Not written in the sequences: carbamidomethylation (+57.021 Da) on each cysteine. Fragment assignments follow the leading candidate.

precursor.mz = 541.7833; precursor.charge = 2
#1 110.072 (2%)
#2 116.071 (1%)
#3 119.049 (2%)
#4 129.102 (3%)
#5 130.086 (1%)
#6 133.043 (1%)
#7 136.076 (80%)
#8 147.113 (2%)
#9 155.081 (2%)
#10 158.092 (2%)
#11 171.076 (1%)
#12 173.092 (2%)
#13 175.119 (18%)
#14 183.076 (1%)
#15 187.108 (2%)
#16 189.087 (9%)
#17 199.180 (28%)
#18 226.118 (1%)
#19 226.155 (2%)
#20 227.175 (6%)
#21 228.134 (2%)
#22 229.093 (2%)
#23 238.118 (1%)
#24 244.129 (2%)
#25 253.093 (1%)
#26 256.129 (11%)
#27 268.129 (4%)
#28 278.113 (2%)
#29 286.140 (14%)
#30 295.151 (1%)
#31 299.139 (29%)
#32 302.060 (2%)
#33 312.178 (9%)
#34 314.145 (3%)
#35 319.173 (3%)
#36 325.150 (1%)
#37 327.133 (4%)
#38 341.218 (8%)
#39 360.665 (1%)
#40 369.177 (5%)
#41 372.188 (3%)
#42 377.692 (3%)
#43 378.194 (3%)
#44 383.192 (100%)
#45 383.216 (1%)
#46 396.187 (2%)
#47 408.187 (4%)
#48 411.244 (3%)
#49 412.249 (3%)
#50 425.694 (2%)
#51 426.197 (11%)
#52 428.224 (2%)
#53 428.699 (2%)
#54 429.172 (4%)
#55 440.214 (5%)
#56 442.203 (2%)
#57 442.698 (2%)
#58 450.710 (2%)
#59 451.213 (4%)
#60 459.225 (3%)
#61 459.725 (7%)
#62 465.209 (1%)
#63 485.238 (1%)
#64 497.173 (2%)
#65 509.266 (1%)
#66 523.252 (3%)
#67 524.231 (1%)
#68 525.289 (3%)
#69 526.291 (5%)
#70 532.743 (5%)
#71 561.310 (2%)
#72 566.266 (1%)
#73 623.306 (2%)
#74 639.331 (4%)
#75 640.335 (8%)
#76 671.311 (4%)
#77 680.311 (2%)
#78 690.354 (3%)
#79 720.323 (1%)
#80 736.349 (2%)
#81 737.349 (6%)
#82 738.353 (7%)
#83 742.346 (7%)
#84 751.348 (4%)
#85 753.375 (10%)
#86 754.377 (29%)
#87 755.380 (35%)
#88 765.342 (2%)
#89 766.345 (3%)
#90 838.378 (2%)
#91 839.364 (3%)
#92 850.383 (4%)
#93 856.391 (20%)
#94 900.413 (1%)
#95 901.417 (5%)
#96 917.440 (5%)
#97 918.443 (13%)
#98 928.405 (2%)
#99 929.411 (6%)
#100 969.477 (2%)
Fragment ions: 314.145 = y3 | 429.172 = y4 | 671.311 = y5 | 742.346 = y6 | 856.391 = y7 | 428.699 = y7²⁺ | 969.477 = y8 | 485.238 = y8²⁺ | 227.175 = b2 | 341.218 = b3 | 838.378 = y7-H2O | 839.364 = y7-NH3 | 199.180 = a2 | 110.072 = immonium H
Candidate: LINAK[GG]DHAS - 0.90
PTMs: a diglycine remnant of ubiquitin on K5; Elemental formula: C45H75N15O16; Theoretical neutral mass: 1081.5516 Da; Error: +0.4 ppm; Bonds covered: 6 of 8; Neutral mass: 1081.552 Da; Specificity: one end was not made by the enzyme; Residues the ladder does not order: H7-S9

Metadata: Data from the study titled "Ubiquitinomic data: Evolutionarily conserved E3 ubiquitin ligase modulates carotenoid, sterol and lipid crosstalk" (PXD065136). The sample originates from Phaffia rhodozyma. Recorded for this sample: strain: CBS 6938; genotype: wild type; material: cells; time: 12 h culture; extract: K-ε-GG ubiquitin remnant peptide enrichment. enzyme=trypsin. Instrument: Q Exactive HF-X (fragmentation by HCD).